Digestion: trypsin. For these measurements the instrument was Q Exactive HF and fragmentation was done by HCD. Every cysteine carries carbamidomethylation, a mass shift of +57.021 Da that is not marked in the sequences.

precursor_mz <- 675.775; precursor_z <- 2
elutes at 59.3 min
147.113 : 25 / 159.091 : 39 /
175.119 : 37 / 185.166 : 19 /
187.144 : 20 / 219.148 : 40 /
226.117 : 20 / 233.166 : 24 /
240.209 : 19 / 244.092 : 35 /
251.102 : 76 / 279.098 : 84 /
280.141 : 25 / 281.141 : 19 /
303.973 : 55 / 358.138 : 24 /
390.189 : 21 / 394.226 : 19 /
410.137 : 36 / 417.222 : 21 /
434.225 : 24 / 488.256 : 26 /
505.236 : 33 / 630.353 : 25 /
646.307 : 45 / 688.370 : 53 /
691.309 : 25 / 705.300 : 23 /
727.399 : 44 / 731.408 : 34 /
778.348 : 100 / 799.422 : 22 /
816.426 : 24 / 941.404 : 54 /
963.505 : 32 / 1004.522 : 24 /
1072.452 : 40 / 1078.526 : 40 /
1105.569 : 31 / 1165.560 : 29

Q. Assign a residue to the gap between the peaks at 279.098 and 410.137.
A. The residue matching the gap of 131.039 is methionine (M), residue mass 131.040.

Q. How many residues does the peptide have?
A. The peptide is 11 residues long.

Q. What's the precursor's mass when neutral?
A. Take the m/z, subtract 1.00728, multiply what remains by 2, and you get 1349.535 Da.

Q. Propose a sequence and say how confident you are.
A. DYMYSWGSEGR (prob. 99%)

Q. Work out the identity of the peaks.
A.
y1: 175.119
y5: 505.236
y7: 778.348
y8: 941.404
y9: 1072.452
b2: 279.098
b3: 410.137
a2: 251.102
immonium W: 159.091
Further peaks fit a co-eluting peptide: WSDFQSLANQR/2 at m/z 676.32, with y3 417.222, y4 488.256, y6 688.370, y7 816.426, y8 963.505, y9 1078.526, y10 1165.560